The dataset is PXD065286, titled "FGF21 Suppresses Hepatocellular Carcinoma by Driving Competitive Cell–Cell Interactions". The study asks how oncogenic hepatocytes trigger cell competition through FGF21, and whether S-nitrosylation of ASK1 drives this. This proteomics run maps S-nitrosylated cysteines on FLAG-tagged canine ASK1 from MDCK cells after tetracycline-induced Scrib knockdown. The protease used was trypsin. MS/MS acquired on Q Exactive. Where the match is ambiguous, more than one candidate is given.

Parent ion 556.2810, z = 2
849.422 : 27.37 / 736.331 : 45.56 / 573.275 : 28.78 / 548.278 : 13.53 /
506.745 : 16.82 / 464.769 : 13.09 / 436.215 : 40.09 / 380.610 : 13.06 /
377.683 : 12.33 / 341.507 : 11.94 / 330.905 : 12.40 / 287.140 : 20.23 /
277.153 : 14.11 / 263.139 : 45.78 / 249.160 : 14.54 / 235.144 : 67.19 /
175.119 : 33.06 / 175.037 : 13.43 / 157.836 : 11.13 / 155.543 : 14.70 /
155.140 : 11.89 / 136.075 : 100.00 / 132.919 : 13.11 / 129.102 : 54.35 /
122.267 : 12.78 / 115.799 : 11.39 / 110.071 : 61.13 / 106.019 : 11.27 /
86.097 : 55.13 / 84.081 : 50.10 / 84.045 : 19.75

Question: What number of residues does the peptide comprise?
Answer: 9 residues in total.

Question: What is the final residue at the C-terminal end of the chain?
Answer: Arginine (R)

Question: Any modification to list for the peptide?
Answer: Nope.

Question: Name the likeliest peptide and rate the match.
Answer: VYIYHSSSR
Conf.: high

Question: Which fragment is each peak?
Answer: imm(L/I) at 86.10; imm(H) at 110.07; imm(Y) at 136.08; y1 at 175.12; a2 at 235.14; internal-YI-CO at 249.16; b2 at 263.14; internal-YI at 277.15; y5²⁺ at 287.14; y4 at 436.22; y8²⁺ at 506.75; y5 at 573.28; y6 at 736.33; y7 at 849.42

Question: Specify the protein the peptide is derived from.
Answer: Integrin subunit alpha 3 (ITGA3, A0A8C0S8I9), residues 399 to 407; number of other genes with the same peptide: 3.